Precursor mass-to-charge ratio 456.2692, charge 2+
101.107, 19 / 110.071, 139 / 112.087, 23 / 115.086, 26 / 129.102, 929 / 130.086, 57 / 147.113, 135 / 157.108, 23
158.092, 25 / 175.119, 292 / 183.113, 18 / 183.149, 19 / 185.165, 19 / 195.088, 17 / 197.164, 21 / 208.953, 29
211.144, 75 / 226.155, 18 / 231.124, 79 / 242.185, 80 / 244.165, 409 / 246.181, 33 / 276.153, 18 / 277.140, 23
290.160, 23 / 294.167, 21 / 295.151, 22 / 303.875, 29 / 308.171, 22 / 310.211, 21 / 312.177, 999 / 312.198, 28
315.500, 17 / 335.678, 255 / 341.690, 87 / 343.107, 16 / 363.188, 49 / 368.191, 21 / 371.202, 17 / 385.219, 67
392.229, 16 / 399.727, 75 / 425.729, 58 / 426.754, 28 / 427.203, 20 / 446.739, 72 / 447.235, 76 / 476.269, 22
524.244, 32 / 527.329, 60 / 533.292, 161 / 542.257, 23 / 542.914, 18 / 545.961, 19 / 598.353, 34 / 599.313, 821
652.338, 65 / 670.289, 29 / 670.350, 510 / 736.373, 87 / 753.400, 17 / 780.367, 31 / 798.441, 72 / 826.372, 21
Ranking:
1) IKHGLSEK - confident, 99%
PTMs: none; Error: +0.3 ppm; Protein match: OCIA domain-containing protein 2 (OCIAD2, Q56VL3); Observed mass: 910.524 Da; Order not fixed by the main ion series: none
Peak labels: 101.107 [Imm-K]; 110.071 [Imm-H]; 129.102 [y1-H2O]; 130.086 [y1-NH3]; 147.113 [y1]; 242.185 [b2]; 276.153 [y2]; 308.171 [internal HGL]; 335.678 [y6++]; 363.188 [y3]; 399.727 [y7++]; 476.269 [y4]; 533.292 [y5]; 652.338 [y6-H2O]; 670.350 [y6]; 798.441 [y7]

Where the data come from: Derived from Homo sapiens. Experimental condition: material: right atrium biopsy; clinical group: mitral valve regurgitation; fraction: 8. Digestion was done with trypsin. Run on Q Exactive, fragmented with HCD.